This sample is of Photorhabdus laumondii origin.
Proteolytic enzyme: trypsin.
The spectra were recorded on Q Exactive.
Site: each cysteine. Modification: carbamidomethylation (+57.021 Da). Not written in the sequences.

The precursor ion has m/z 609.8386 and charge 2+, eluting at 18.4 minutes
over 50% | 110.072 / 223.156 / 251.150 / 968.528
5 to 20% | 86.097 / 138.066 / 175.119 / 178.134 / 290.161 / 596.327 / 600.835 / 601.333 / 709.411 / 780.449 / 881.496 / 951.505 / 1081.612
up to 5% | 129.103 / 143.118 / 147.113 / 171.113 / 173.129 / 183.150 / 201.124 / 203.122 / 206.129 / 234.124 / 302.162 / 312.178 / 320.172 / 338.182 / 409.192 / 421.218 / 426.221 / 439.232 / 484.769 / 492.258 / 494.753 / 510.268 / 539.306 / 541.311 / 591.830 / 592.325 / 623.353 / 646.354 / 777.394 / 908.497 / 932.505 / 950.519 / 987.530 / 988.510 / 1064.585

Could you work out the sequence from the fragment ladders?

For the precursor at m/z 609.8386 in charge state 2+, the neutral mass is 1217.663 Da.

For the y series, read from the C-terminus and start from water plus a proton (19.018):
y1 175.119: +156.101 = R
y2 312.178: +137.059 = H
y3 426.221: +114.043 = N
y4 539.306: +113.085 = L/I
y5 596.327: +57.021 = G
y6 709.411: +113.084 = L/I
y7 780.449: +71.038 = A
y8 881.496: +101.047 = T
y9 968.528: +87.032 = S
y10 1081.612: +113.084 = L/I
MH+ - last y ion: 137.06 = H

b series, reading in from the N-terminus, initial value a proton (1.007):
b2 251.150: +250.143 = possibly H + L/I
b3 338.182: +87.032 = S
b4 439.232: +101.050 = T
b5 510.268: +71.036 = A
b6 623.353: +113.085 = L/I

With a calculated mass of 1217.663 Da, HISTALGLNHR is the matched peptide. The steps do not tell L from I, so the letters chosen there are not shown by the ladders.

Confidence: 99%
Peak annotations: imm(L/I) 86.10 | imm(H) 110.07 | int(LG-CO) 143.12 | int(LG) 171.11 | int(IS-CO) 173.13 | y1 175.12 | int(IS) 201.12 | a2 223.16 | b2 251.15 | y2 312.18 | b3-H2O 320.17 | b3 338.18 | y3-NH3 409.19 | b4-H2O 421.22 | y3 426.22 | b4 439.23 | y9++ 484.77 | b5-H2O 492.26 | b5 510.27 | y4 539.31 | y10++ 541.31 | y5 596.33 | precursor-H2O++ 600.84 | precursor-H2O++ isotope 601.33 | b6 623.35 | y6 709.41 | y7 780.45 | y8 881.50 | y9-H2O 950.52 | y9-NH3 951.51 | y9 968.53 | y10-NH3 1064.59 | y10 1081.61